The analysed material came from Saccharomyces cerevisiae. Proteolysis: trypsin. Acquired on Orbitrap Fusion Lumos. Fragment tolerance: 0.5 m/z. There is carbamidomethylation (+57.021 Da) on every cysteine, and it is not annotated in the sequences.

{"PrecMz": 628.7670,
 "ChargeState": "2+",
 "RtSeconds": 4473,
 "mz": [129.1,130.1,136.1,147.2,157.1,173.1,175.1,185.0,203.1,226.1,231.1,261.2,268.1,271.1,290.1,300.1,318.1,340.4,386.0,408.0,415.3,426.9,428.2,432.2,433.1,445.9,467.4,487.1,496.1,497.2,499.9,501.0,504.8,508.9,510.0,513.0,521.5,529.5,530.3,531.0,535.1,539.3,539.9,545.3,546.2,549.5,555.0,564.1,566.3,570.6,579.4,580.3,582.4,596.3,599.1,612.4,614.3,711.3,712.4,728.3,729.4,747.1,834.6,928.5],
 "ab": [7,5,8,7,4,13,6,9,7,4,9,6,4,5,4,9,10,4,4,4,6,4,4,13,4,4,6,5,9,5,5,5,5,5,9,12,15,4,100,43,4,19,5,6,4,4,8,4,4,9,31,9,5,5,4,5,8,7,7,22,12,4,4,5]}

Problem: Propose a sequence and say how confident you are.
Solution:
- DDSINS(+79.97)LGNNK | 95%

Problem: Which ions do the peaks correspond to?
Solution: 129.1 (y_1-H2O+); 147.2 (y_1+); 203.1 (a_2+); 231.1 (b_2+); 261.2 (y_2+); 290.1 (a_3+); 300.1 (b_3-H2O+); 318.1 (b_3+); 415.3 (y_4-NH3+); 432.2 (y_4+); 433.1 (y_4+ iso1); 579.4 (prec-H3PO4++); 728.3 (y_7-H3PO4+); 729.4 (y_7-H3PO4+ iso1); 928.5 (y_9-H3PO4+)

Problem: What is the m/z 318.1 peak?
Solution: The m/z 318.1 peak is b_3+, meaning the first 3 residues (DDS), charge 1+.

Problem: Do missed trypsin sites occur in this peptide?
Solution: No missed cleavages.